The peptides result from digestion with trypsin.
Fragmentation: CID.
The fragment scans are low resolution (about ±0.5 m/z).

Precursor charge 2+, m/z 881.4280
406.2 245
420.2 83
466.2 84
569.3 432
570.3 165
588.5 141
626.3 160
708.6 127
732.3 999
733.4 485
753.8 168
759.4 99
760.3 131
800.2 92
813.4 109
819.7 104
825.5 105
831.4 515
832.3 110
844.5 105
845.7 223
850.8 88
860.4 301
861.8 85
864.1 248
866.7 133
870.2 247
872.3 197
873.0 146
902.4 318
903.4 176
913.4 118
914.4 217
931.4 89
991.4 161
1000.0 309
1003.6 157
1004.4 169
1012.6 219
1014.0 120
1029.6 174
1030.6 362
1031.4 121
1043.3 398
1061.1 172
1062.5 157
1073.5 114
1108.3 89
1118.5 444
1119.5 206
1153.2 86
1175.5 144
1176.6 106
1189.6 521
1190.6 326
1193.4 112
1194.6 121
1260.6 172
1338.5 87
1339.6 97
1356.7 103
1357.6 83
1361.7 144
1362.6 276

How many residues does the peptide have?
15 amino acid residues.

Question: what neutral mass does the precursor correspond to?
The neutral mass is 1760.841 Da, from (m/z − 1.00728) × 2.

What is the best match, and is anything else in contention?
SSLRAEDTAVYYC[Carbamidomethyl]VK 99%

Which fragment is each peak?
y3 (406.2) | y4 (569.3) | y5 (732.3) | y6 (831.4) | y7 (902.4) | y8 (1003.6) | y9 (1118.5) | b7 (759.4) | b8 (860.4) | b9 (931.4) | b10 (1030.6) | b11 (1193.4) | b12 (1356.7) | y6-H2O (813.4) | b6-H2O (626.3) | b9-H2O (913.4) | b9-NH3 (914.4) | b10-H2O (1012.6) | b11-H2O (1175.5) | b12-H2O (1338.5) | b12-NH3 (1339.6) | p-H2O^2 (872.3) | y4 M+1 (570.3) | y5 M+1 (733.4) | y6 M+1 (832.3) | y7 M+1 (903.4) | b10 M+1 (1031.4) | y9 M+1 (1119.5) | b12 M+1 (1357.6)

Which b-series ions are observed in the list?
b7, b8, b9, b10, b11 and b12.